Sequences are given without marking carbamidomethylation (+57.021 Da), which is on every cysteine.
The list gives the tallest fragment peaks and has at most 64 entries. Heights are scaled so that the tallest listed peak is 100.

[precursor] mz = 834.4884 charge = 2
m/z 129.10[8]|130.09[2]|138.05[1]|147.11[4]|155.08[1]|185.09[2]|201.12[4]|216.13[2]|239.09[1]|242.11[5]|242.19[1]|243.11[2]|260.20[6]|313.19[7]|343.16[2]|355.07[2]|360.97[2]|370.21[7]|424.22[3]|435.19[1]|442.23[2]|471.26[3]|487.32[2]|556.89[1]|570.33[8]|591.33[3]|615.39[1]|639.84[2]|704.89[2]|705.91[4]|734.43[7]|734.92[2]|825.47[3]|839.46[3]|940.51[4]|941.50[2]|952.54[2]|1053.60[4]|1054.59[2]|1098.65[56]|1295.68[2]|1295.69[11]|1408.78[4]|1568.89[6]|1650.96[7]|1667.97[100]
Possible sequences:
1. VTGPSKPSSVIQNIIK [99%]
PTMs: none
Theoretical neutral mass: 1666.9618 Da
Intensity explained: 90%
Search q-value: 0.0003
Protein match: SprC (sprC, A1E5U3)
Species: Flavobacterium johnsoniae
Observed mass: 1666.962 Da
Explained peaks: 129.10 is y1-H2O; 130.09 is y1-NH3; 147.11 is y1; 155.08 is GP internal; 185.09 is PS internal; 201.12 is b2; 216.13 is SK internal; 242.11 is GPS internal; 242.19 is y2-H2O; 243.11 is QN internal; 260.20 is y2; 313.19 is PSK internal; 343.16 is TGPS internal; 370.21 is GPSK internal; 424.22 is b5-H2O; 442.23 is b5; 487.32 is y4; 570.33 is b6; 591.33 is b12(2+); 615.39 is y5; 639.84 is b13-NH3(2+); 704.89 is b14(2+); 705.91 is y13(2+); 734.43 is y14(2+); 825.47 is precursor-H2O(2+); 940.51 is b10; 1053.60 is b11; 1098.65 is y10; 1295.69 is b13; 1408.78 is b14; 1568.89 is y15; 1667.97 is precursor

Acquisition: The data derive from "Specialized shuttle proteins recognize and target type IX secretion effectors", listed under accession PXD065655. The sample analysed here came from Flavobacterium johnsoniae. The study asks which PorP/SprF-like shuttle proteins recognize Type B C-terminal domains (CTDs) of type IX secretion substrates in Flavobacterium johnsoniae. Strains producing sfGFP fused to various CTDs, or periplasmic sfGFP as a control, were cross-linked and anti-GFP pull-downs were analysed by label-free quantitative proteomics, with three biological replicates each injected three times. Proteolysis was carried out with trypsin. The instrument used was Q Exactive Plus. Processing: isotope clusters collapsed and converted to charge 1; other peaks left as measured.